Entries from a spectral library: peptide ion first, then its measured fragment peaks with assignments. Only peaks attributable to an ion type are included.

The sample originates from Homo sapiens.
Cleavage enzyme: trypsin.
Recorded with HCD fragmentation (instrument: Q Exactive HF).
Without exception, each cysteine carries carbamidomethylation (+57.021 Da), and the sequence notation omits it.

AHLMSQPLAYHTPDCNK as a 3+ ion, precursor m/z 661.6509
peak 147.114 I=8 y1
peak 181.110 I=21 a2
peak 209.104 I=100 b2
peak 216.099 I=12 int SQ
peak 217.137 I=10 int LM-CO
peak 239.115 I=5 int HT
peak 245.134 I=7 int LM
peak 261.157 I=5 y2
peak 282.182 I=6 int PLA
peak 304.179 I=4 b3-H2O
peak 322.189 I=45 b3
peak 383.187 I=5 b7^2
peak 421.188 I=15 y3
peak 427.191 I=5 y7-H2O^2
peak 453.232 I=6 b4
peak 582.303 I=4 int PLAYH
peak 633.268 I=44 y5
peak 649.307 I=7 y11-H2O^2
peak 650.311 I=12 b6-H2O
peak 658.311 I=17 y11^2
peak 668.321 I=22 b6
peak 713.828 I=5 y12-NH3^2
peak 716.316 I=4 y6-H2O
peak 734.319 I=25 y6
peak 765.852 I=5 y13^2
peak 831.384 I=5 y14^2
peak 853.372 I=8 y7-H2O
peak 871.382 I=18 y7
peak 878.447 I=4 b8
peak 887.927 I=5 y15^2
peak 949.487 I=7 b9
peak 1034.450 I=12 y8
peak 1087.473 I=5 y9-H2O
peak 1105.482 I=13 y9
peak 1297.609 I=7 y11-H2O
peak 1298.578 I=6 y11-NH3
peak 1315.606 I=23 y11
Reliability: 99%

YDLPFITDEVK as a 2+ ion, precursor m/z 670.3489
peak 102.056 I=56 Imm-E
peak 120.082 I=100 Imm-F
peak 129.103 I=52 y1-H2O
peak 130.086 I=28 y1-NH3
peak 136.076 I=70 Imm-Y
peak 147.113 I=45 y1
peak 251.104 I=31 a2
peak 279.098 I=89 b2
peak 364.185 I=19 a3
peak 474.759 I=33 y8^2
peak 591.299 I=31 y5
peak 704.384 I=35 y6
peak 948.506 I=81 y8
Reliability: 98%

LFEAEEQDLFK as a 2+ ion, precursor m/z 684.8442
peak 101.072 I=9 Imm-Q
peak 102.056 I=15 Imm-E
peak 120.082 I=95 Imm-F
peak 129.103 I=22 y1-H2O
peak 130.087 I=12 y1-NH3
peak 147.113 I=29 y1
peak 233.166 I=100 a2
peak 294.182 I=13 y2
peak 390.205 I=10 b3
peak 407.267 I=9 y3
peak 522.291 I=12 y4
peak 650.340 I=10 y5
peak 779.395 I=16 y6
peak 908.441 I=38 y7
peak 979.481 I=41 y8
peak 1090.511 I=16 y9-H2O
peak 1108.519 I=49 y9
peak 1255.573 I=11 y10
Reliability: 99%